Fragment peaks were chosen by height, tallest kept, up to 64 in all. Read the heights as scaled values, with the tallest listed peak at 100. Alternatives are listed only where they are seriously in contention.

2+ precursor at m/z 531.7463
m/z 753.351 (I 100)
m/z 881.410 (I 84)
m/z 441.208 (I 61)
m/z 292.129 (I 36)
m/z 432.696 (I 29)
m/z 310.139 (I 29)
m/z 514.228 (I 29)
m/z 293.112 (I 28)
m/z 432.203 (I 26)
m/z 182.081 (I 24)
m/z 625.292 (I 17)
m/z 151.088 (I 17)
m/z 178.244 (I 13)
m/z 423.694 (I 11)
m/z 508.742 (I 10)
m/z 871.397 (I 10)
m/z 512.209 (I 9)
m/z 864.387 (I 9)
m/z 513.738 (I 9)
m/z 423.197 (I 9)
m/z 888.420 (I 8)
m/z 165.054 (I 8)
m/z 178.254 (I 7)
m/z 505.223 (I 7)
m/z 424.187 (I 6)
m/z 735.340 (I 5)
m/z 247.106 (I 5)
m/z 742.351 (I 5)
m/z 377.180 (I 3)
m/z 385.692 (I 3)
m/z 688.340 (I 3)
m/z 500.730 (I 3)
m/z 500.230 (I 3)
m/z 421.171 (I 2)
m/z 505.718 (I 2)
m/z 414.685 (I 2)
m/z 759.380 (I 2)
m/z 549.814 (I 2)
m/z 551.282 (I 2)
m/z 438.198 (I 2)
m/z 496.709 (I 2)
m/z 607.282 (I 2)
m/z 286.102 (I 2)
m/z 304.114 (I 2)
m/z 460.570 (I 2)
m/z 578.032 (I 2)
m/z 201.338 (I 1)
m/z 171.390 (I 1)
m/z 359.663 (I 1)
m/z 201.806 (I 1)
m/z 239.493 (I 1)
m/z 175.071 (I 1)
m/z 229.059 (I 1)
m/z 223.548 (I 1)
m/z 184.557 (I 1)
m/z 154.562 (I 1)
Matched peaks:
182.081: y1
310.139: y2
438.198: y3
551.282: y4
688.340: y5
759.380: y6
888.420: y7
175.071: b2
304.114: b3
512.209: b5
625.292: b6
753.351: b7
377.180: b7(2+)
881.410: b8
441.208: b8(2+)
292.129: y2-H2O
293.112: y2-NH3
421.171: y3-NH3
742.351: y6-NH3
871.397: y7-NH3
286.102: b3-H2O
607.282: b6-H2O
735.340: b7-H2O
864.387: b8-NH3
432.203: b8-H2O(2+)
432.696: b8-NH3(2+)
Likeliest peptide: SSEAHLQQY [0.99]
Elemental formula: C45H67N13O17
Calculated mass: 1061.4778 Da
Mass error: +0.2 ppm
Matched intensity: 76%
Bond coverage: 7 of 8
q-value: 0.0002

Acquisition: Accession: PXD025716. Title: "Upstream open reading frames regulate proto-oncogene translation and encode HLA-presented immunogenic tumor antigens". organism=Homo sapiens. Recorded for this sample: material: CD34-enriched hematopoietic progenitor cells from mobilized blood; clinical group: benign (no hematological malignancy); extract: HLA class I peptides (W6/32 immunoaffinity); method: nano-LC-MS/MS, Orbitrap Fusion Lumos, CID, positive. Proteolytic digestion was not part of the sample preparation. Frag. method: CID.